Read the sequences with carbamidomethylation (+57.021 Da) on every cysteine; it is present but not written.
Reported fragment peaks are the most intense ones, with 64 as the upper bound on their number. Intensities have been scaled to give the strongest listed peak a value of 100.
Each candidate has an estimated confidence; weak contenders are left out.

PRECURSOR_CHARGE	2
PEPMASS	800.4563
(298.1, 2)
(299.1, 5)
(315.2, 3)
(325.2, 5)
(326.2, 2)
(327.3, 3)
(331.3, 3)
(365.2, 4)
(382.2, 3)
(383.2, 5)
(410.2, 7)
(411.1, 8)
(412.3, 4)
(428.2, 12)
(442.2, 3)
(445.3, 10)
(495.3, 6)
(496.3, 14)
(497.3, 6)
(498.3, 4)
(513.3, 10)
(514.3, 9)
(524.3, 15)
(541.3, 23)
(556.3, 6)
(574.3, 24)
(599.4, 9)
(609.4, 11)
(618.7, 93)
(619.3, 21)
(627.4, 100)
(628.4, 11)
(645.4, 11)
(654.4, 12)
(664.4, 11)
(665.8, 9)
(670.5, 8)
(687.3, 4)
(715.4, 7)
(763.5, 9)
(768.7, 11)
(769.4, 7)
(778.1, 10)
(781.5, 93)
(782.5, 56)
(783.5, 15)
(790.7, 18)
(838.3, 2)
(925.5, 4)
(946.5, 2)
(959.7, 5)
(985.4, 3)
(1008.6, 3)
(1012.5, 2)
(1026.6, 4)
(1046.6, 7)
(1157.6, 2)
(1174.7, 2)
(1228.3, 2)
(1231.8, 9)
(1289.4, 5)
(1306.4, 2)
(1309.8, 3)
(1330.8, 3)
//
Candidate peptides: {"VAVVGQSGNLTPADK(+8)K(+8)": 0.90}
Modified residues: a heavy SILAC label on K15 and a heavy SILAC label on K16; Formula: C56[13C]12H118N16[15N]4O23; Precursor error: +1.1 ppm; Intensity explained: 14%; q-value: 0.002; Protein match: Pyrimidine-nucleoside phosphorylase (pdp, Q99SC3); Order not fixed by the main ion series: V1-A2, G8-L10, P12-D14
Interpreted peaks: [(574.3, "y5"), (524.3, "y10 2+"), (665.8, "y13 2+"), (1231.8, "y12"), (670.5, "a8"), (1046.6, "y10"), (715.4, "y14 2+"), (556.3, "y5-H2O"), (959.7, "y9"), (1026.6, "b11"), (925.5, "b10"), (1008.6, "b11-H2O"), (1309.8, "b14"), (1330.8, "y13"), (1174.7, "y11"), (1157.6, "y11-NH3")]

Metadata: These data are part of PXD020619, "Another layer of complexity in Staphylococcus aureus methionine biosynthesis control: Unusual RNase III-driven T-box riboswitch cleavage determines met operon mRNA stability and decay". Organism: Staphylococcus aureus subsp. aureus str. Newman. Recorded for this sample: strain: Newman; material: cells; medium: chemically defined medium without methionine; treatment: methionine addition after methionine deprivation; dose: 10 mM methionine. Protease used: trypsin. Fragment tolerance: 0.5 m/z.